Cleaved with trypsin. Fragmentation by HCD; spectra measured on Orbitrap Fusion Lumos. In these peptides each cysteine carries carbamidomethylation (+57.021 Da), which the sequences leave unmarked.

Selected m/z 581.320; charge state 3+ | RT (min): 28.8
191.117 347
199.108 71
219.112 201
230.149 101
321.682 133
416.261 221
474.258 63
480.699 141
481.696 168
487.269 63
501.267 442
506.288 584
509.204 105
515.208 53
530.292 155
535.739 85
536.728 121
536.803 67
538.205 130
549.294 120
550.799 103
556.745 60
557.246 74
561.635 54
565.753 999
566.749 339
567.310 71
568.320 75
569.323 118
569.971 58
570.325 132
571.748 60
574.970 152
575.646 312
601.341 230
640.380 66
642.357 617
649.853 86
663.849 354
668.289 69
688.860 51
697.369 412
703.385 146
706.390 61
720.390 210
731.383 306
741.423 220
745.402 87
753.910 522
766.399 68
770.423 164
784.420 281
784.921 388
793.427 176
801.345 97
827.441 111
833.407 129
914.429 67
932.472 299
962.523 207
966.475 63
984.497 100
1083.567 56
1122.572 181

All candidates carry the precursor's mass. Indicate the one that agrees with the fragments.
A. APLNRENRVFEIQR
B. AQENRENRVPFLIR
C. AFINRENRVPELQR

AFINRENRVPELQR, labeled C.

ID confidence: high, 99%
Peaks accounted for: 416.261 y3, 642.357 y5, 321.682 y5++, 741.423 y6, 506.288 y8++, 219.112 b2, 731.383 b6, 501.267 b8++, 550.799 b9++, 663.849 b11++, 720.390 b12++, 784.420 b13++, 697.369 y11-NH3++, 753.910 y12-NH3++, 827.441 y13-NH3++, 984.497 b8-NH3, 1083.567 b9-NH3, 191.117 a2, 703.385 a6, 575.646 parent-NH3+++, 784.921 b13++ iso1